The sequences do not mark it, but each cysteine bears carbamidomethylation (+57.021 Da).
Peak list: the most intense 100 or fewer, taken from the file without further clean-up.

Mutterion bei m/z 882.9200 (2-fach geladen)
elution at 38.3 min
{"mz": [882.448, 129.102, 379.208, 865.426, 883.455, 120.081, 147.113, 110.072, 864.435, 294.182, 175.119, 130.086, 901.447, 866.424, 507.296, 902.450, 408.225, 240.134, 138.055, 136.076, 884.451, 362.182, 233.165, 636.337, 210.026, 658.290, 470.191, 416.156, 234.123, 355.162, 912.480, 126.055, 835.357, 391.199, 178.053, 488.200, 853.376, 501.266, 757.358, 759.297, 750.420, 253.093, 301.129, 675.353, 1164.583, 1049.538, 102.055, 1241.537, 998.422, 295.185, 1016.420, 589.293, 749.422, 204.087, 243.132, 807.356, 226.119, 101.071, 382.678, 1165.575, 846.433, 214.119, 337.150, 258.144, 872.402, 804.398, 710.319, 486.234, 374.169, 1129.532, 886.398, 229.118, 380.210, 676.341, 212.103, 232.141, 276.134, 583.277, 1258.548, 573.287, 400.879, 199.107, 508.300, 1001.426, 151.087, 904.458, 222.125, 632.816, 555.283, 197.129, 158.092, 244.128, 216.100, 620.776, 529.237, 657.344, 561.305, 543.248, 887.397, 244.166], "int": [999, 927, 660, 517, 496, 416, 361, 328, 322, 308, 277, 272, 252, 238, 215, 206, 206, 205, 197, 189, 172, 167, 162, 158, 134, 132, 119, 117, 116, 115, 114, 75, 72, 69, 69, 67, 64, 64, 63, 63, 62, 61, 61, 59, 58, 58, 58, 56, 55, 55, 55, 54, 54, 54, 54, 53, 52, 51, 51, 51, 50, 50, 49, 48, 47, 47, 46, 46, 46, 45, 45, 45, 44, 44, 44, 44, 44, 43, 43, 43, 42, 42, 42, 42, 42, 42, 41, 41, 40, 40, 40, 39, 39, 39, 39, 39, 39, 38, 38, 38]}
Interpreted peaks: 147.113 = y(1), 294.182 = y(2), 408.225 = y(3), 507.296 = y(4), 636.337 = y(5), 749.422 = y(6), 912.480 = y(7), 1049.538 = y(8), 1164.583 = y(9), 258.144 = b(2), 488.200 = b(4), 853.376 = b(7), 1016.420 = b(8), 1129.532 = b(9), 1258.548 = b(10), 129.102 = y(1)-H2O, 130.086 = y(1)-NH3, 391.199 = y(3)-NH3, 240.134 = b(2)-H2O, 355.162 = b(3)-H2O, 470.191 = b(4)-H2O, 583.277 = b(5)-H2O, 835.357 = b(7)-H2O, 998.422 = b(8)-H2O, 1241.537 = b(10)-NH3, 620.776 = b(10)-H2O^2, 102.055 = a(1), 416.156 = internal-DHY, 110.072 = imm H, 120.081 = imm F, 136.076 = imm Y, 295.185 = y(2)+i, 508.300 = y(4)+i
Matches: {"EKDDIDHYLEVNFK": "90%"}
PTMs: none; Elemental formula: C79H117N19O27; Error: -6.3 ppm; Explained intensity: 40%; Bonds covered: 11 of 13; Order not fixed by the main ion series: E1-K2

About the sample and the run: Sample organism: Homo sapiens. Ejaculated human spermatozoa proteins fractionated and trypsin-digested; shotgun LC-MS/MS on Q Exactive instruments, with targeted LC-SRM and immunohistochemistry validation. Sample details: material: ejaculated spermatozoa. Peptides were generated by digestion with trypsin. Fragmentation: HCD.